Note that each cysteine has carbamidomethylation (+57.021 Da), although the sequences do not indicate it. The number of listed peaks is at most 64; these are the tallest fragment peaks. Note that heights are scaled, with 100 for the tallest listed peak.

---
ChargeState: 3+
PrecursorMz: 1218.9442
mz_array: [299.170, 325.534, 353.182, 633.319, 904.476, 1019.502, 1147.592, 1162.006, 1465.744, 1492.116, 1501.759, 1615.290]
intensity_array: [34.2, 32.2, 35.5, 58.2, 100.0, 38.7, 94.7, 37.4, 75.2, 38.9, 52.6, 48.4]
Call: GQLGALDAGSTGQLESALTDYAFQIKDGTLSAEQAK (prob. 0.60); or other (prob. 0.40)
Explained peaks:
  299.170 b3
  633.319 y6
  904.476 y9
  1019.502 y10
  1147.592 y11

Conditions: The sample comes from Nitrososphaera viennensis EN76. The study examines how the soil ammonia-oxidizing archaeon Nitrososphaera viennensis responds to copper limitation induced by the chelator TETA. Transcriptomics compared copper-limited and copper-replete cultures. Proteomics covered only two copper-limited cultures harvested on day 13, with no control proteomes. Experimental condition: strain: EN76; material: cells; treatment: copper limitation (TETA chelator); time: 13 days; extract: TRIzol protein extract. The sample was digested using trypsin. Acquisition was done on Q Exactive Plus. Where isotope peaks gave a fragment's charge, it was converted to its singly charged m/z.